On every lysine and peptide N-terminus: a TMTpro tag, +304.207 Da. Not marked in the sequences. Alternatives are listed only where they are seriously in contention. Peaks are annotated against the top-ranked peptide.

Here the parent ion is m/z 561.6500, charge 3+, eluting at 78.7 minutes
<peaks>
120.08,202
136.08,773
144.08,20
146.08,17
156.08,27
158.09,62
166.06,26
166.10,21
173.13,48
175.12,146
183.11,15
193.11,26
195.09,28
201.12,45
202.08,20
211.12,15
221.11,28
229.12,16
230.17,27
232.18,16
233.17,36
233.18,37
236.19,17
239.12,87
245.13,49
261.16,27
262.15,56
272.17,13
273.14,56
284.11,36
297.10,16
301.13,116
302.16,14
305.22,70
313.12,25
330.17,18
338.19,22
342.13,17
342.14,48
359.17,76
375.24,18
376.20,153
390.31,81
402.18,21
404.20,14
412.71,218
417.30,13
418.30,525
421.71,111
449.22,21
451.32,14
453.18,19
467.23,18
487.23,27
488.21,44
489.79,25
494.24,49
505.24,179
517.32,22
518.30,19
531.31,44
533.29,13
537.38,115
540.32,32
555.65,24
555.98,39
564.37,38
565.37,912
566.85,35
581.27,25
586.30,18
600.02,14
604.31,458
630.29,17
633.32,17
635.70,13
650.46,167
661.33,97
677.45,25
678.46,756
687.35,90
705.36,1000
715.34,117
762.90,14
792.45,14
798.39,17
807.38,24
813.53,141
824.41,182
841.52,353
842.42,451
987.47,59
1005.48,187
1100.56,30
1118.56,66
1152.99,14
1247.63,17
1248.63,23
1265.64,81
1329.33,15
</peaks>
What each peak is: 175.12 = y1 +R; 262.15 = y2 +S; 376.20 = y3 +N; 505.24 = y4 +E; 604.31 = y5 +V; 705.36 = y6 +T; 842.42 = y7 +H; 421.71 = y7++; 1005.48 = y8 +Y; 1118.56 = y9 +L; 1265.64 = y10 +F; 633.32 = y10++; 418.30 = b1 +L; 565.37 = b2 +F; 678.46 = b3 +L; 841.52 = b4 +Y; 489.79 = b5++ +H; 540.32 = b6++ +T; 158.09 = y1-NH3; 245.13 = y2-NH3; 359.17 = y3-NH3; 487.23 = y4-H2O; 488.21 = y4-NH3; 586.30 = y5-H2O; 687.35 = y6-H2O; 824.41 = y7-H2O; 412.71 = y7-H2O++; 987.47 = y8-H2O; 494.24 = y8-H2O++; 1100.56 = y9-H2O; 1247.63 = y10-H2O; 531.31 = b6-H2O++; 390.31 = a1; 537.38 = a2; 650.46 = a3; 813.53 = a4; 555.65 = precursor-H2O+++; 173.13 = internal-TV-CO; 183.11 = internal-TV-H2O; 201.12 = internal-TV; 202.08 = internal-NS; 211.12 = internal-HT-CO; 221.11 = internal-HT-H2O; 229.12 = internal-VE; 233.17 = internal-FL-CO; 239.12 = internal-HT; 261.16 = internal-FL; 273.14 = internal-YH-CO; 301.13 = internal-YH; 330.17 = internal-TVE; 338.19 = internal-HTV; 402.18 = internal-YHT; 467.23 = internal-HTVE; 120.08 = imm(F); 136.08 = imm(Y); 305.22 = intact tag; 555.98 = precursor-H2O+++ 13C
Plausible peptides:
1. LFLYHTVENSR [almost certain]
Cleavages seen: 10 of 10
Protein match: Ribosomal oxygenase 1 (Riox1, Q9JJF3)
Protein positions: 527-537
Species: Mus musculus
Neutral mass: 1681.928 Da

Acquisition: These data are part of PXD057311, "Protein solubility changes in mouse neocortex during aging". The analysed material came from Mus musculus. Recorded for this sample: run type: fraction series; material: neocortex; fraction: basic pH fraction 30. Protease for the digest: trypsin. Note that the data were acquired on Orbitrap Exploris 480 with HCD fragmentation.